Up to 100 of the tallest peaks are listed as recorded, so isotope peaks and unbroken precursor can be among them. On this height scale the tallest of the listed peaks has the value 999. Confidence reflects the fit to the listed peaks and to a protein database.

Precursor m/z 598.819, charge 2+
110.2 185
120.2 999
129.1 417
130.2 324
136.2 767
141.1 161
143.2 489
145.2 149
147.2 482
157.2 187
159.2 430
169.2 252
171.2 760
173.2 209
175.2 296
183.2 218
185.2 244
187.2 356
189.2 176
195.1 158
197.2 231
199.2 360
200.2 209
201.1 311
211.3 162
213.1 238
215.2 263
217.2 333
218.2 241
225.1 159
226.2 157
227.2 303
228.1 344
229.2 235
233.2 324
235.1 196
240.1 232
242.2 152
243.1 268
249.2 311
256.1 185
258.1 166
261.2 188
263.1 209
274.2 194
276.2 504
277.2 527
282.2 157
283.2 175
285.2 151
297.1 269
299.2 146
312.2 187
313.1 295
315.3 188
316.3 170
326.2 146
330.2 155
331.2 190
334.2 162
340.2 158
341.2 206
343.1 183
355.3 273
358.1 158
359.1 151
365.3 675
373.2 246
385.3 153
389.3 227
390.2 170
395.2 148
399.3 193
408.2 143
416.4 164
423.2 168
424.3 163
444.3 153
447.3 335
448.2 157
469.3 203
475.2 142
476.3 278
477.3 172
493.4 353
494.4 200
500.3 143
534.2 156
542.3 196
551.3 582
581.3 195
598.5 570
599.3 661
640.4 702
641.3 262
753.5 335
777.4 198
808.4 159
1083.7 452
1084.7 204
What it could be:
1. LGGSEIFQFAK	99%
Modified residues: none; Elemental formula: C56H85N13O16; Explained intensity: 27%; Bonds covered: 9 of 10; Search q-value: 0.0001; Protein: Dolichol-phosphate mannosyltransferase subunit 1 (409115, A0A7M7R336); Protein's organism: Apis mellifera; Neutral mass: 1195.623 Da
Annotation:
imm F 120.2
y1-H2O 129.1
a2 143.2
y1 147.2
b2 171.2
b3 228.1
b4 315.3
y3 365.3
b5 444.3
y4-NH3 or y8-H2O++ 476.3
y4 493.4
y10++ 542.3
y5 640.4
y5 iso1 641.3
y6 753.5
y10 1083.7
y10 iso1 1084.7

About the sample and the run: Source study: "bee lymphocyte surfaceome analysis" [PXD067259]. The biological material was derived from Apis mellifera. Recorded for this sample: material: hemocytes; extract: cell-surface tryptic shaving peptides. The protease here was trypsin. The fragmentation method was HCD, and the measurements were made on Orbitrap Exploris 240. Fragment m/z values are accurate only to about 0.5.